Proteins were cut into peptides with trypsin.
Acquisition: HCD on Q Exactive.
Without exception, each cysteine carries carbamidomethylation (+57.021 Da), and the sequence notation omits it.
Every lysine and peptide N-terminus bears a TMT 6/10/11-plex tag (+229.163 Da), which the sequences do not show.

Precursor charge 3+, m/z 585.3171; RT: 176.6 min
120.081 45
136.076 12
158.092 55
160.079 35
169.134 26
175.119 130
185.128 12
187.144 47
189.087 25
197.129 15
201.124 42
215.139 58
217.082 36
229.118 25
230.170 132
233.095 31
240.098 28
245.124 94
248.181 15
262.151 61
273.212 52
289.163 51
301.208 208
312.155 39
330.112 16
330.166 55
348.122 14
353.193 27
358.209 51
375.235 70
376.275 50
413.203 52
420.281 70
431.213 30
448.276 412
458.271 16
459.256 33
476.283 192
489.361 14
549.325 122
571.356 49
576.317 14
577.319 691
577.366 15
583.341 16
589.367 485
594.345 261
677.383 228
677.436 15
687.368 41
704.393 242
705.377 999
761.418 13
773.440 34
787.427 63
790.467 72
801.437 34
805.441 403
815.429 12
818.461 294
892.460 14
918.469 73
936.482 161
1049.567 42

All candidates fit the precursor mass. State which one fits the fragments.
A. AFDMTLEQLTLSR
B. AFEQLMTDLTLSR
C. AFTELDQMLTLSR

Choose B, AFEQLMTDLTLSR. Looking at matched b and y ions, we get 7 for A, 14 for B and 8 for C.

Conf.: high, 99%
Annotation: 175.119 [y1+] | 262.151 [y2+] | 375.235 [y3+] | 476.283 [y4+] | 589.367 [y5+] | 704.393 [y6+] | 805.441 [y7+] | 936.482 [y8+] | 1049.567 [y9+] | 301.208 [b1+] | 448.276 [b2+] | 577.319 [b3+] | 705.377 [b4+] | 818.461 [b5+] | 158.092 [y1-NH3+] | 245.124 [y2-NH3+] | 358.209 [y3-NH3+] | 458.271 [y4-H2O+] | 459.256 [y4-NH3+] | 571.356 [y5-H2O+] | 787.427 [y7-H2O+] | 918.469 [y8-H2O+] | 687.368 [b4-H2O+] | 801.437 [b5-NH3+] | 273.212 [a1+] | 420.281 [a2+] | 549.325 [a3+] | 677.383 [a4+] | 790.467 [a5+] | 187.144 [internal-LT-CO] | 189.087 [internal-TD-CO] | 197.129 [internal-LT-H2O] | 201.124 [internal-LS] | 215.139 [internal-LT] | 217.082 [internal-TD] | 229.118 [internal-DL] | 233.095 [internal-MT] | 312.155 [internal-TDL-H2O] | 330.112 [internal-MTD-H2O] | 330.166 [internal-TDL] | 348.122 [internal-MTD] | 431.213 [internal-TDLT] | 120.081 [imm. F] | 230.170 [whole tag]